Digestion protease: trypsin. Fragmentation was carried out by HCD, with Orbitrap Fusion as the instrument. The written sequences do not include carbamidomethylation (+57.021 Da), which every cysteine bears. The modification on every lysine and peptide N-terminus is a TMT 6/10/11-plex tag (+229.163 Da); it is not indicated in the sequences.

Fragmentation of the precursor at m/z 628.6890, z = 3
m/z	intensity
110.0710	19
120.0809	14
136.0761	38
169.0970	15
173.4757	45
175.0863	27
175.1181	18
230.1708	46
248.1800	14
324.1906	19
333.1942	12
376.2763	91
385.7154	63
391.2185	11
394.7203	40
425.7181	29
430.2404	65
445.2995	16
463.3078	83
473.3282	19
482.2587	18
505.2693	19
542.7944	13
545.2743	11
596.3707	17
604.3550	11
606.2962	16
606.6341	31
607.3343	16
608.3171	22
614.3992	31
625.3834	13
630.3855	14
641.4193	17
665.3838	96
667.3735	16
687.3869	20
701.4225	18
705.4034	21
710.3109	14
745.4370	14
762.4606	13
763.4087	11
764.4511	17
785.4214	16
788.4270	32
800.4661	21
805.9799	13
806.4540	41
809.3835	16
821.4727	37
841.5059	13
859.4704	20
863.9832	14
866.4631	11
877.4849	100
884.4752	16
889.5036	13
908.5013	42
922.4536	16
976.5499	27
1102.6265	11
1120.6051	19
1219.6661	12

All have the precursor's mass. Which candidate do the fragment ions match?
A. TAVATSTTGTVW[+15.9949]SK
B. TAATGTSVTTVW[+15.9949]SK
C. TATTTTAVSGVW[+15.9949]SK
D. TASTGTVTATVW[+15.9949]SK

Select C (TATTTTAVSGVW[+15.9949]SK). Totals of matched b and y ions: 7 for A, 7 for B, 14 for C and 7 for D.

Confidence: 0.90
Interpreted peaks: 230.1708 cleaved tag, 324.1906 y(3)-H2O(2+), 333.1942 y(3)(2+), 376.2763 y(1), 445.2995 y(2)-H2O, 463.3078 y(2), 604.3550 b(4), 665.3838 y(3), 687.3869 b(5)-H2O, 705.4034 b(5), 764.4511 y(4), 788.4270 b(6)-H2O, 806.4540 b(6), 821.4727 y(5), 859.4704 b(7)-H2O, 877.4849 b(7), 908.5013 y(6), 976.5499 b(8), 1120.6051 b(10), 1219.6661 b(11)